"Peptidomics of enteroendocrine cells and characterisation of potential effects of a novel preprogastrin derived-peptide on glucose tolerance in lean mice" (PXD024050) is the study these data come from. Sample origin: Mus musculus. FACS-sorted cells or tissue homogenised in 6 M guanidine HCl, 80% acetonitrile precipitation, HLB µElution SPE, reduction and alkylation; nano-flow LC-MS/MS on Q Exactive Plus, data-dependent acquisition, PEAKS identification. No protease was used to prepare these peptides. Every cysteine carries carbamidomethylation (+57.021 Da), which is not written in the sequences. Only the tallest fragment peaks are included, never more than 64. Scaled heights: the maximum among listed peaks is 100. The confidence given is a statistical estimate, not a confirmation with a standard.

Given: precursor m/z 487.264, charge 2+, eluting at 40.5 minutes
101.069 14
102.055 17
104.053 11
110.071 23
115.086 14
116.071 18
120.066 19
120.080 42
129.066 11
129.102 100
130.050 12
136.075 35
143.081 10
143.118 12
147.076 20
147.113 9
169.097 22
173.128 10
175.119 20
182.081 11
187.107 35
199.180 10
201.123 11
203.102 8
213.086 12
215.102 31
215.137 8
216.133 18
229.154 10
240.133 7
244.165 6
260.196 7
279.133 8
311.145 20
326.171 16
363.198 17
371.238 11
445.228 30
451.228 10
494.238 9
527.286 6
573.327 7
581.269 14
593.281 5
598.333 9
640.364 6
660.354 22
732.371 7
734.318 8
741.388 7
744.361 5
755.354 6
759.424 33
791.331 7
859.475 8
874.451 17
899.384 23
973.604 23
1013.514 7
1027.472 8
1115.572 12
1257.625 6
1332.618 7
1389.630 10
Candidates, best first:
1. VDVSKPDLT (prob. 99%)
Monoisotopic mass: 972.5128 Da
Matched intensity: 24%
From protein: Vimentin (Vim, P20152)
Protein positions: 258-266
Taxon: Mus musculus
Neutral mass: 972.513 Da
Residues whose order the peaks leave open: P6-L8
Ions assigned:
102.055 y1-H2O
120.066 y1
187.107 a2
215.102 b2
215.137 y2-H2O
326.171 int(PDL)
445.228 y4
573.327 y5
660.354 y6
759.424 y7
874.451 y8